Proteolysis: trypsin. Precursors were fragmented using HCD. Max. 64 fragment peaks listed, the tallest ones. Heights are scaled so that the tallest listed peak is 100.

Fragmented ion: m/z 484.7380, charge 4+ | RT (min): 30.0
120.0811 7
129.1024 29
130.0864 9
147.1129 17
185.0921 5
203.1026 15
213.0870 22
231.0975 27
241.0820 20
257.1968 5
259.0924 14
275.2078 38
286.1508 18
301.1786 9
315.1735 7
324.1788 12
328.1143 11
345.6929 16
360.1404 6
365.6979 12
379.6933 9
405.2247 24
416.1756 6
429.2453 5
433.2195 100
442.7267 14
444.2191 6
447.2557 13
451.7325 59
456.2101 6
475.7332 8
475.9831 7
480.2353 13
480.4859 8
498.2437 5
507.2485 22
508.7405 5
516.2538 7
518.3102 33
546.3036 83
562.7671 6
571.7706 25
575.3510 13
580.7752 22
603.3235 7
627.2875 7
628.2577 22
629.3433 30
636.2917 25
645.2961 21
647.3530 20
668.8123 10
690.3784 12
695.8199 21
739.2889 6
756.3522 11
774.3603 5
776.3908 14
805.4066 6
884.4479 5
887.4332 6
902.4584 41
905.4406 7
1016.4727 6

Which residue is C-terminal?
K = lysine.

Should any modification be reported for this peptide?
Nope.

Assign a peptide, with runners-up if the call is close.
REFLTEEEPDDKGDKK [0.99]

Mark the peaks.
120.0811 (imm F); 129.1024 (y1-18); 130.0864 (y1-17); 147.1129 (y1); 185.0921 (int(PD-28)); 203.1026 (int(TE-28)); 213.0870 (int(PD)); 231.0975 (int(TE)); 241.0820 (int(EE-18)); 257.1968 (y2-18); 259.0924 (int(EE)); 275.2078 (y2); 286.1508 (b2); 315.1735 (b5-18^2+); 324.1788 (b5^2+); 328.1143 (int(PDD)); 345.6929 (y6^2+); 360.1404 (int(TEE)); 379.6933 (b6-18^2+); 405.2247 (a3); 416.1756 (int(DDKG)); 429.2453 (y4-18); 433.2195 (b3); 442.7267 (y8-18^2+); 444.2191 (b7-18^2+); 447.2557 (y4); 451.7325 (y8^2+); 456.2101 (int(PDDK)); 480.2353 (parent-18^4+); 480.4859 (parent-17^4+); 507.2485 (y9-18^2+); 508.7405 (b8-18^2+); 516.2538 (y9^2+); 518.3102 (a4); 546.3036 (b4); 571.7706 (y10-18^2+); 575.3510 (y5); 580.7752 (y10^2+); 628.2577 (int(PDDKGD)); 629.3433 (b5-18); 636.2917 (y11-18^2+); 645.2961 (y11^2+); 647.3530 (b5); 690.3784 (y6); 695.8199 (y12^2+); 776.3908 (b6); 805.4066 (y7); 884.4479 (y8-18); 887.4332 (b7-18); 902.4584 (y8); 905.4406 (b7); 1016.4727 (b8-18)